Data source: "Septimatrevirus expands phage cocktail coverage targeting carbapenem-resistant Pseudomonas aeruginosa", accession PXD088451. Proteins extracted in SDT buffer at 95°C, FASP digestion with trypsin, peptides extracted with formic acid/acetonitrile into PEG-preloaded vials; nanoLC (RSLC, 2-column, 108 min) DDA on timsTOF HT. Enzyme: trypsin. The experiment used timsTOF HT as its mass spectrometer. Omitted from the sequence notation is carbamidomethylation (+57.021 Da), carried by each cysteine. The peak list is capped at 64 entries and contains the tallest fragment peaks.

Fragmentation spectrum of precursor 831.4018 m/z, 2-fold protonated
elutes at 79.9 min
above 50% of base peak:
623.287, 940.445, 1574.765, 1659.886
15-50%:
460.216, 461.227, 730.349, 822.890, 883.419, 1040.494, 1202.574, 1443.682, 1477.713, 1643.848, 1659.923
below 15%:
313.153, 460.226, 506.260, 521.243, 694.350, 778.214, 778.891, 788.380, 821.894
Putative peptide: SPQFYVGTFEFDPK (prob. 99%)
Mods: none
Formula: C80H108N16O23
Calculated monoisotopic mass: 1660.7773 Da
Mass error: +7.1 ppm
Bonds covered: 8 of 13
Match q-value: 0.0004
Neutral mass: 1660.789 Da
Order taken from the database: T8-E10, F11-K14
Peak annotations:
506.260	y4
883.419	y7
940.445	y8
1202.574	y10
1477.713	y12
1574.765	y13
313.153	b3
460.216	b4
623.287	b5
730.349	y12-H2O^2
822.890	parent-NH3^2